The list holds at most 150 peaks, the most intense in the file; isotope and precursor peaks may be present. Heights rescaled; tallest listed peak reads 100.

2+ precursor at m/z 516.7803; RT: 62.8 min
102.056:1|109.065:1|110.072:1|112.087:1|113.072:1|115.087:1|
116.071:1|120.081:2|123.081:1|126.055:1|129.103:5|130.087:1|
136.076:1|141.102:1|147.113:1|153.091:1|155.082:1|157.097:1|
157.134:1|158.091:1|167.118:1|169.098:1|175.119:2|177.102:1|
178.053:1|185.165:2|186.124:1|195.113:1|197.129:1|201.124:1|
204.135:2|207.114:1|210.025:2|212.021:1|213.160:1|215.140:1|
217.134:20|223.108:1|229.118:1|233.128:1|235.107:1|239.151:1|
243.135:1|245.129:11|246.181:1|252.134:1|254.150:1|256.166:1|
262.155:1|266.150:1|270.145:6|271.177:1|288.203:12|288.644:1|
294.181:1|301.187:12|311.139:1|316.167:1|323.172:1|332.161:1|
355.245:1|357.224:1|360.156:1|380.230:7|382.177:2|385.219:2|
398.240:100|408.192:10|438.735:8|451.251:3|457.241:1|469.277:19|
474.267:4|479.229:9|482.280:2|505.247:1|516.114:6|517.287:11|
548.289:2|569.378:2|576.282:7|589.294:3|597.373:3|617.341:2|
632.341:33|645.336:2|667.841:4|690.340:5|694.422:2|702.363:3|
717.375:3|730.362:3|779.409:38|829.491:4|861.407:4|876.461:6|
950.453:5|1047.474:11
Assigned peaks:
147.113 y(1) +K
204.135 y(2) +G
301.187 y(3) +P
398.240 y(4) +P
469.277 y(5) +A
632.341 y(6) +Y
779.409 y(7) +F
876.461 y(8) +P
438.735 y(8)++
157.097 b(2) +GV
254.150 b(3) +P
130.087 y(1)-NH3
186.124 y(2)-H2O
380.230 y(4)-H2O
129.103 a(2)
141.102 internal AP-CO
155.082 internal PG
167.118 internal PP-CO
169.098 internal AP
195.113 internal PP
197.129 internal VP
207.114 internal YA-CO
217.134 internal PF-CO
235.107 internal YA
245.129 internal PF
252.134 internal PPG
266.150 internal APP
311.139 internal FY
323.172 internal APPG
332.161 internal YAP
382.177 internal FYA
408.192 internal PFY
479.229 internal PFYA
576.282 internal PFYAP
120.081 F immonium
136.076 Y immonium
Rank 1: GVPFYAPPGK
Confidence in the match: very strong
Competing matches: none found
Modified residues: none; Chemical formula: C51H73N11O12; Theoretical neutral mass: 1031.5440 Da; Matched intensity: 71%; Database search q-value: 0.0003; Precursor neutral mass: 1031.546 Da; Residues whose order the peaks leave open: G1-V2
Probable co-eluting peptide: LVVREPYTDADLR/3 at m/z 516.28, with y(1) 175.119, b(2) 213.160, y(2) 288.203, y(4) 474.267, y(5) 589.294, b(5) 597.373, y(6) 690.340, b(6) 694.422, y(8) 950.453

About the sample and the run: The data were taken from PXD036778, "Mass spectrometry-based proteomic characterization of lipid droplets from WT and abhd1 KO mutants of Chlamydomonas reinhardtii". The sample under study is from Chlamydomonas reinhardtii. Recorded for this sample: material: isolated lipid droplets; treatment: nitrogen starvation; genotype: abhd1-1 knockout. Protein digestion was performed with trypsin. The mass spectrometer was Q Exactive HF.